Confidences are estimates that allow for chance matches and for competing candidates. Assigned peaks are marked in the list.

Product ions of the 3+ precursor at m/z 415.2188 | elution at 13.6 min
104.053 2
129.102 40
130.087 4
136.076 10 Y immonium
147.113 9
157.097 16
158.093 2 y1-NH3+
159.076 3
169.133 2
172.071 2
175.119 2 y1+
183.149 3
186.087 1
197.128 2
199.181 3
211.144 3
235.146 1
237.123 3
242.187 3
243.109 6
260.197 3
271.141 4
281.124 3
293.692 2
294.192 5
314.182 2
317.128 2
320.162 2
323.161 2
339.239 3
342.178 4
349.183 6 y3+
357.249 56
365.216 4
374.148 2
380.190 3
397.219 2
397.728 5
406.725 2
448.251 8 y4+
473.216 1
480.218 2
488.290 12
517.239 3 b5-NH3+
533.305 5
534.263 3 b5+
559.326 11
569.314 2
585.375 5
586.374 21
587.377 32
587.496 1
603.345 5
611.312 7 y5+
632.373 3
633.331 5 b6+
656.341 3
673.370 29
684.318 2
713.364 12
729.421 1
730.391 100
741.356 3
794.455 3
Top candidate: KAGYNVYVSSR
Confidence in the match: 0.90
PTMs: none; Formula: C55H86N16O17; Calculated monoisotopic mass: 1242.6357 Da; Matched intensity: 9%; Cleavages seen: 5 of 10; Protein's organism: Akkermansia muciniphila; Precursor neutral mass: 1242.635 Da
Probable second peptide in the scan: VGNAMPLK (2+, m/z 415.23): 147.113 [y1+], 157.097 [b2+], 260.197 [y2+], 271.141 [b3+], 342.178 [b4+], 357.249 [y3+], 473.216 [b5+], 488.290 [y4+], 559.326 [y5+], 673.370 [y6+], 730.391 [y7+]

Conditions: The sample was sourced from Akkermansia muciniphila ATCC BAA-835. Experimental condition: strain: MucT (ATCC BAA-835); material: cells; medium: basal medium; treatment: vehicle control; time: 21 h. Enzymatic digestion was performed using trypsin. Instrument: Orbitrap Exploris 480; fragmentation: HCD.